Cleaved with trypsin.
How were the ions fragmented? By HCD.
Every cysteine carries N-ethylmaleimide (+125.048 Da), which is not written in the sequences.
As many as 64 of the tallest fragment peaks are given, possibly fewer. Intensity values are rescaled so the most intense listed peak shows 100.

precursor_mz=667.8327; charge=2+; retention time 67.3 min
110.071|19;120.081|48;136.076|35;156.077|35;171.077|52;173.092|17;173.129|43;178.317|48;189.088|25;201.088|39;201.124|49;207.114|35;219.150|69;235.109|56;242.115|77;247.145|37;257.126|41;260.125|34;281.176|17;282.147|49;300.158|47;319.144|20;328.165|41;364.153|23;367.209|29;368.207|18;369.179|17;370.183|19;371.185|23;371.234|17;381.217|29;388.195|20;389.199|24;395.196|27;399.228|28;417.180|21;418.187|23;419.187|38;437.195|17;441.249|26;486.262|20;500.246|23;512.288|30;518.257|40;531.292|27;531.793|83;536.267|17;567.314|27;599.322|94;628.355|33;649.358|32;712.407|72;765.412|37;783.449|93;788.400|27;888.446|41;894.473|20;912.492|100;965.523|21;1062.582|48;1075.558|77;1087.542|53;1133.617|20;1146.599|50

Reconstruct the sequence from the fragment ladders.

For the precursor at m/z 667.8327 in charge state 2+, the neutral mass is 1333.651 Da.

y ions in order from the C-terminus, measured from water plus a proton (19.018):
y1 156.077: +137.059 = H
y2 257.126: +101.049 = T
y3 328.165: +71.039 = A
y4 441.249: +113.084 = L/I
y5 512.288: +71.039 = A
y6 599.322: +87.034 = S
y7 712.407: +113.085 = L/I
y8 783.449: +71.042 = A
y9 912.492: +129.043 = E
y10 1075.558: +163.066 = Y
y11 1146.599: +71.041 = A
What is left from the last y ion to MH+: 188.06 = a gap that could be G + M

Stepping through the b ions from the N-terminus, beginning from a proton (1.007):
b2 189.088: +188.081 = a gap that could be G + M, or S + T
b3 260.125: +71.037 = A

Combined: [188.081 Da]AYEALSALATH. These steps give only the mass of each gap. Mass does not tell L from I, so L stands for either.

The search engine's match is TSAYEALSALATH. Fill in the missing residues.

- TS: calculated 188.080, observed 188.081
Its calculated mass is 1333.651 Da, and the precursor gives 1333.651.

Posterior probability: 0.99
Ions assigned: 912.492 is y9 | 599.322 is y6 | 783.449 is y8 | 242.115 is b3-H2O | 1075.558 is y10 | 712.407 is y7 | 235.109 is int AY | 171.077 is b2-H2O | 1146.599 is y11 | 201.124 is int LS | 300.158 is y6(2+) | 173.129 is int LS-CO | 257.126 is y2 | 328.165 is y3 | 201.088 is int EA | 765.412 is y8-H2O | 156.077 is y1 | 136.076 is immonium Y | 207.114 is int AY-CO | 260.125 is b3 | 512.288 is y5 | 441.249 is y4 | 189.088 is b2 | 364.153 is int AYE | 894.473 is y9-H2O | 110.071 is immonium H | 173.092 is int AT